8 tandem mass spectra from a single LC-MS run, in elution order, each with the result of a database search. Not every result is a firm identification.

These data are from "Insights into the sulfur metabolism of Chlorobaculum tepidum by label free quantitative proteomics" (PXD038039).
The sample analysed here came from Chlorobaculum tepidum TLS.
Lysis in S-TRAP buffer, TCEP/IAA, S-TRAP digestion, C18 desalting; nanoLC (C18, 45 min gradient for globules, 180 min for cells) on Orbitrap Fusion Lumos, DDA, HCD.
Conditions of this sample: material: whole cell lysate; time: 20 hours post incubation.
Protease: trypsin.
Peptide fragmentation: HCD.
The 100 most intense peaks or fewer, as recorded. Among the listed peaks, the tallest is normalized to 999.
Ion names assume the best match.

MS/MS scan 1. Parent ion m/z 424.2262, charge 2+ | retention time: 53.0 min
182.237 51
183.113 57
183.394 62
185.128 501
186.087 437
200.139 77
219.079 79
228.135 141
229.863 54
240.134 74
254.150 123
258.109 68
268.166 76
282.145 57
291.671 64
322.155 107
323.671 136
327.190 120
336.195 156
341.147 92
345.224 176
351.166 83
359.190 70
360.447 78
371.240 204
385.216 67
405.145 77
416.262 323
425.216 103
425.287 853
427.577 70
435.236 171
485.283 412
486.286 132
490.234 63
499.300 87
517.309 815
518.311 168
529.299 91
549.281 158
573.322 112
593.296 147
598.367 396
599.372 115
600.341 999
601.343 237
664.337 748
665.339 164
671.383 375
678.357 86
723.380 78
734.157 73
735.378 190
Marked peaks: 186.087 [b2], 282.145 [b3-NH3], 322.155 [y2], 371.240 [y3-CH4SO], 435.236 [y3], 485.283 [y4-CH4SO], 486.286 [y4-CH4SO M+1], 549.281 [y4], 598.367 [y5-CH4SO], 599.372 [y5-CH4SO M+1]
Top candidate: ANLNIM(ox)R, 90%
Further peaks fit a co-eluting peptide: LAM(ox)TAAVR/2 at m/z 424.74, with 185.128 [b2], 345.224 [y3], 416.262 [y4], 517.309 [y5], 735.378 [y7]

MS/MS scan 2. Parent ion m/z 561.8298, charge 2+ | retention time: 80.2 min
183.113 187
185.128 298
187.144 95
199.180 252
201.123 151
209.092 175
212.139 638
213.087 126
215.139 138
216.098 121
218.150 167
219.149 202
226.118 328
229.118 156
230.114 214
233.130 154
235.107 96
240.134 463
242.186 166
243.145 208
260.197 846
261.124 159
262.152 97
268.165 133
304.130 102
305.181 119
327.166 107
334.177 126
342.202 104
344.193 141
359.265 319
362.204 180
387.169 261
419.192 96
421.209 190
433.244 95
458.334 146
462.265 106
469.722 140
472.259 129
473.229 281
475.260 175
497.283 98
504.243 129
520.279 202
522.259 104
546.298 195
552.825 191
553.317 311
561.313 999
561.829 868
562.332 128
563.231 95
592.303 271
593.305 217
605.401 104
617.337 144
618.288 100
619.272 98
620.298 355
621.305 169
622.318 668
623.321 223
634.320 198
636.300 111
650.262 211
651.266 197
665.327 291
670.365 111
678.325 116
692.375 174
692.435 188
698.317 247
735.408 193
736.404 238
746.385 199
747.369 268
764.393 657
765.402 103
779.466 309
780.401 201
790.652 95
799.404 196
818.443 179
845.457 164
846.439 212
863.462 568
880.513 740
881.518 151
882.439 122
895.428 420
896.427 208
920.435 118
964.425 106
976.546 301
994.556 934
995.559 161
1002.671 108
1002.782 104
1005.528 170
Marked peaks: 226.118 [b2-NH3], 242.186 [y2-H2O], 243.145 [b2], 260.197 [y2], 327.166 [b3-NH3], 334.177 [int(SFV)], 344.193 [b3], 359.265 [y3], 421.209 [int(SSFV)], 433.244 [int(SFVV)], 458.334 [y4], 552.825 [p-H2O²⁺], 553.317 [p-NH3²⁺], 561.829 [p²⁺], 562.332 [p²⁺ M+1], 605.401 [y5], 665.327 [b6], 692.435 [y6], 736.404 [a7], 746.385 [b7-H2O], 747.369 [b7-NH3], 764.393 [b7], 765.402 [b7 M+1], 779.466 [y7], 845.457 [b8-H2O], 846.439 [b8-NH3], 863.462 [b8], 880.513 [y8], 881.518 [y8 M+1], 976.546 [b9], 994.556 [y9], 995.559 [y9 M+1]
Top candidate: KNTSSFVVLK, 99%
Further peaks fit a co-eluting peptide: LLDYAAGSGVR/2 at m/z 561.30, with 342.202 [b3], 475.260 [y5], 546.298 [y6], 617.337 [y7], 780.401 [y8], 895.428 [y9]

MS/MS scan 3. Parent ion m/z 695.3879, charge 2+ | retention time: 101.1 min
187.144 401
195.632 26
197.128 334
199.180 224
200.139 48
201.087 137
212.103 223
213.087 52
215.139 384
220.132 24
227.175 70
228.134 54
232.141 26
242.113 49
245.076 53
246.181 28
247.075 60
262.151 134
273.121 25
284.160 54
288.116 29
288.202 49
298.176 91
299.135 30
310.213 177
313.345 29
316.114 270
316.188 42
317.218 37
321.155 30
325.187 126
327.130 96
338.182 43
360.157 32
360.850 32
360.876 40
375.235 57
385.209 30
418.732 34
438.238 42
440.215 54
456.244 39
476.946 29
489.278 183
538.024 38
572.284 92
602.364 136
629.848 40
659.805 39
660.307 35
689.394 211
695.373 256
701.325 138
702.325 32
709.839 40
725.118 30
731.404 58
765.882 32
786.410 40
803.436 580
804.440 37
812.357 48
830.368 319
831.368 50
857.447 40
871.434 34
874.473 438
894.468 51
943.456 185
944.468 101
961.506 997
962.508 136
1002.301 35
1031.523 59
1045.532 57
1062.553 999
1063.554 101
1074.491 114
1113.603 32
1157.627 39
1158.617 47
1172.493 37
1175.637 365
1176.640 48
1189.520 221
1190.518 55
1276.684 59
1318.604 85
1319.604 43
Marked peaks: 187.144 [a2], 197.128 [b2-H2O], 200.139 [int(IN-CO)], 215.139 [b2], 228.134 [int(IN)], 262.151 [y2], 273.121 [int(SAN)], 298.176 [int(TLT-H2O)], 310.213 [b3-H2O], 316.188 [int(TLT)], 375.235 [y3], 489.278 [y4], 602.364 [y5], 689.394 [y6], 786.410 [y7-NH3], 803.436 [y7], 804.440 [y7 M+1], 857.447 [y8-NH3], 874.473 [y8], 961.506 [y9], 962.508 [y9 M+1], 1045.532 [y10-NH3], 1062.553 [y10], 1063.554 [y10 M+1], 1157.627 [y11-H2O], 1158.617 [y11-NH3], 1175.637 [y11], 1176.640 [y11 M+1], 1276.684 [y12]
Top candidate: LTLTSANSINISR, 99%

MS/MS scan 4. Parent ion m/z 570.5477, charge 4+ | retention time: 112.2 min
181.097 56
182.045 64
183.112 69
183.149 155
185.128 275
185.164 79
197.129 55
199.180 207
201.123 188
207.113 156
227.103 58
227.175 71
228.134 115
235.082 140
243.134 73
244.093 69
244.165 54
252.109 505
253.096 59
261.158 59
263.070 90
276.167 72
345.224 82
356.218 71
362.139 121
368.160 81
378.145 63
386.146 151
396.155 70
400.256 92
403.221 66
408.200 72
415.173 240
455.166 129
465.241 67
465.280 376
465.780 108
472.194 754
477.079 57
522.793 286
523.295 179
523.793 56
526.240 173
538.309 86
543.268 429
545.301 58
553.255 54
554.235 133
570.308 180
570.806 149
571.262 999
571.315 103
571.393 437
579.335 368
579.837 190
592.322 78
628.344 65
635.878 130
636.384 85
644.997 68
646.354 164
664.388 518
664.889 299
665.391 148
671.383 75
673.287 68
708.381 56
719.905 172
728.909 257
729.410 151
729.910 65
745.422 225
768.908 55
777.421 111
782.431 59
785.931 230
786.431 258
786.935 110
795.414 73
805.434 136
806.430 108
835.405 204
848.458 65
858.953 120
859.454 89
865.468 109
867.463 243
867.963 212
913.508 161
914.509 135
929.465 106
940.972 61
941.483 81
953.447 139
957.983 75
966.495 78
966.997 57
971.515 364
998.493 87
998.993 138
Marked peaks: 185.128 [b2], 362.139 [int(VDM(ox))], 465.280 [y7²⁺], 465.780 [y7²⁺ M+1], 522.793 [y8²⁺], 523.295 [y8²⁺ M+1], 523.793 [y8²⁺ M+2], 579.335 [y9²⁺], 579.837 [y9²⁺ M+1], 635.878 [y10²⁺], 636.384 [y10²⁺ M+1], 664.388 [y11²⁺], 664.889 [y11²⁺ M+1], 665.391 [y11²⁺ M+2], 719.905 [y12-H2O²⁺], 728.909 [y12²⁺], 729.410 [y12²⁺ M+1], 729.910 [y12²⁺ M+2], 777.421 [y13-NH3²⁺], 785.931 [y13²⁺], 786.431 [y13²⁺ M+1], 786.935 [y13²⁺ M+2], 858.953 [y14-NH3²⁺], 859.454 [y14-NH3²⁺ M+1], 867.463 [y14²⁺], 867.963 [y14²⁺ M+1], 940.972 [y15²⁺], 941.483 [y15²⁺ M+1], 966.495 [y16-CH4SO²⁺], 966.997 [y16-CH4SO²⁺ M+1], 998.493 [y16²⁺], 998.993 [y16²⁺ M+1]
Top candidate: IAVDM(ox)YNEGLIDEKEVLRR, 99%

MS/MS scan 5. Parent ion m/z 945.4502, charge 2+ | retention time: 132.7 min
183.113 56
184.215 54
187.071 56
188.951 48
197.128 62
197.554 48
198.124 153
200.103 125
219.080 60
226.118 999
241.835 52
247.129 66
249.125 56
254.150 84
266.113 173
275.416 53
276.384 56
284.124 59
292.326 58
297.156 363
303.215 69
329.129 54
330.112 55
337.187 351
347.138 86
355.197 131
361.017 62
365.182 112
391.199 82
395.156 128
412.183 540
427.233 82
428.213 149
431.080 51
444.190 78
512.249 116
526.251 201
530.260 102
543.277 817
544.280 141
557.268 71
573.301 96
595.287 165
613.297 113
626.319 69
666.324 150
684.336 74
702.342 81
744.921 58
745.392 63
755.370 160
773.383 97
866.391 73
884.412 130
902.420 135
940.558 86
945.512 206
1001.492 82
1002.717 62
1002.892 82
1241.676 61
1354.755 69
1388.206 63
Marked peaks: 187.071 [b2], 247.129 [y2], 254.150 [int(GPV)], 266.113 [b3-H2O], 284.124 [b3], 297.156 [int(PQA)], 347.138 [int(QAM(ox))], 365.182 [b4-H2O], 391.199 [int(FTAA)], 412.183 [int(PQAD)], 428.213 [y4-H2O], 444.190 [int(QAM(ox)P)], 512.249 [b5-H2O], 526.251 [y5-NH3], 530.260 [b5], 543.277 [y5], 544.280 [y5 M+1], 613.297 [b6-H2O], 684.336 [b7-H2O], 702.342 [b7], 745.392 [a8], 755.370 [b8-H2O], 773.383 [b8], 884.412 [b9-H2O], 902.420 [b9], 1001.492 [b10]
Top candidate: EGPVFTAAEVQAM(ox)PQADL, 99%

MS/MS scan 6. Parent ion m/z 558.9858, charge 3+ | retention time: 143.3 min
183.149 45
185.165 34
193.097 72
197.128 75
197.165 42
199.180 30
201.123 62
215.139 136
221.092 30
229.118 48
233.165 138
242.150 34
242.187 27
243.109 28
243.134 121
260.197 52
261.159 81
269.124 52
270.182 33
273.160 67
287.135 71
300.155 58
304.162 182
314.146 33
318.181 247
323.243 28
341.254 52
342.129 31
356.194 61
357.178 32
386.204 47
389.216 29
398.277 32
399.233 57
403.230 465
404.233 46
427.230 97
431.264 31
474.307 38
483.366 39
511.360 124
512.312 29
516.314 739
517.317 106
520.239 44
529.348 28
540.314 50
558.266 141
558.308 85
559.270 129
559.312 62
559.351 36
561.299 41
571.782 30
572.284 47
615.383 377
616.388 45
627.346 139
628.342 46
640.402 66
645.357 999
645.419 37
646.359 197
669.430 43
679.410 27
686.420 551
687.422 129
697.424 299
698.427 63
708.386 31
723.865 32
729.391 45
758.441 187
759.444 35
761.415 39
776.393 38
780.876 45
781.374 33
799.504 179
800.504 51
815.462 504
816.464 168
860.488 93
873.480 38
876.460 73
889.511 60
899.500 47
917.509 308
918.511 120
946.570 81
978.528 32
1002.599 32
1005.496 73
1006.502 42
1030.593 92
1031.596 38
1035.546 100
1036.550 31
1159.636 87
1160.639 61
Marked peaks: 193.097 [int(GY-CO)], 201.123 [int(VE-CO)], 215.139 [int(LE-CO)], 221.092 [int(GY)], 229.118 [int(VE)], 242.187 [b2], 243.134 [int(LE)], 270.182 [int(IVG)], 287.135 [y2-NH3], 300.155 [int(GLE)], 304.162 [y2], 323.243 [b3-H2O], 341.254 [b3], 357.178 [int(GLEG)], 386.204 [y3-NH3], 398.277 [b4], 399.233 [y7-H2O²⁺], 403.230 [y3], 404.233 [y3 M+1], 483.366 [a5], 511.360 [b5], 516.314 [y4], 517.317 [y4 M+1], 627.346 [y5-H2O], 640.402 [b6], 645.357 [y5], 646.359 [y5 M+1], 669.430 [a7], 679.410 [b7-H2O], 697.424 [b7], 698.427 [b7 M+1], 708.386 [y13-H2O²⁺], 758.441 [y6], 759.444 [y6 M+1], 815.462 [y7], 816.464 [y7 M+1], 860.488 [b8], 889.511 [a9], 899.500 [b9-H2O], 917.509 [b9], 918.511 [b9 M+1], 978.528 [y8], 1002.599 [a10], 1030.593 [b10], 1031.596 [b10 M+1], 1035.546 [y9], 1036.550 [y9 M+1], 1159.636 [b11], 1160.639 [b11 M+1]
Top candidate: KIVGLEGYGLEIVER, 99%
Further peaks fit a co-eluting peptide: GLFLAGGGALIK/2 at m/z 558.84, with 260.197 [y2], 318.181 [b3], 431.264 [b4], 615.383 [y7], 686.420 [y8], 799.504 [y9], 946.570 [y10]

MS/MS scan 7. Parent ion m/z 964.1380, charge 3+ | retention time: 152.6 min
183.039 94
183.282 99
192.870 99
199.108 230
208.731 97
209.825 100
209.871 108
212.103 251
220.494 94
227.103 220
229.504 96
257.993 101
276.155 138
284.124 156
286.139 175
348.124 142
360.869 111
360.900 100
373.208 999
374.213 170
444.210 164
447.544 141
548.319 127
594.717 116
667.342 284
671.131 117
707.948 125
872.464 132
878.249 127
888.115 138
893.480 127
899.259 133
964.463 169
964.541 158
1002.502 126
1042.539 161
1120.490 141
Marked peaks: 276.155 [y2], 284.124 [b3-H2O], 286.139 [int(EGV)], 348.124 [int(AM(ox)E)], 373.208 [y3], 374.213 [y3 M+1], 444.210 [b5], 872.464 [y8], 1042.539 [y10-CH4SO], 1120.490 [b11]
Top candidate: ATEAAM(ox)EALESPNIQLVSM(ox)ITEGVPEK, 60%

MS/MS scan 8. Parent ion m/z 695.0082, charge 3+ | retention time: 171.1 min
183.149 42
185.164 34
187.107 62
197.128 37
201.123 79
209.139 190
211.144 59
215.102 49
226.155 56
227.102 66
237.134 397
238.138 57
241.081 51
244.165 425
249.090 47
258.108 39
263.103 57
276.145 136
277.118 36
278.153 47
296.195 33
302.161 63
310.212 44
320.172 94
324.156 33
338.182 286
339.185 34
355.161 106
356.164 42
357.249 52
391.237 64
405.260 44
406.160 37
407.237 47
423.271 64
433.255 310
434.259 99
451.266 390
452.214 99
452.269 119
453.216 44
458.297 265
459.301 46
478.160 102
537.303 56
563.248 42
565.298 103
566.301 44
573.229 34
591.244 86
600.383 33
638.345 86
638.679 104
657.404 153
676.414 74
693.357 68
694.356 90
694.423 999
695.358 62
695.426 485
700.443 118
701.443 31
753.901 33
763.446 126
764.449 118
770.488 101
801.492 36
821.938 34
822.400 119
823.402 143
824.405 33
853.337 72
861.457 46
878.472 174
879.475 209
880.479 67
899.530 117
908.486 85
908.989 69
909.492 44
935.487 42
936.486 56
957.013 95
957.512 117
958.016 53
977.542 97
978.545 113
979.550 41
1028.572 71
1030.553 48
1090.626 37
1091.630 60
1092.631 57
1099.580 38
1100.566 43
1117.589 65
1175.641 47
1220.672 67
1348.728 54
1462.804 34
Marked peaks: 249.090 [b2], 278.153 [y2], 391.237 [y3], 478.160 [b4], 563.248 [a5], 573.229 [b5-H2O], 591.244 [b5], 700.443 [y6], 701.443 [y6 M+1], 801.492 [y7], 853.337 [b7], 1030.553 [y9], 1099.580 [y10-H2O], 1100.566 [y10-NH3], 1117.589 [y10]
Top candidate: M(ox)TNDIFDISDNTPLVLMK, 90%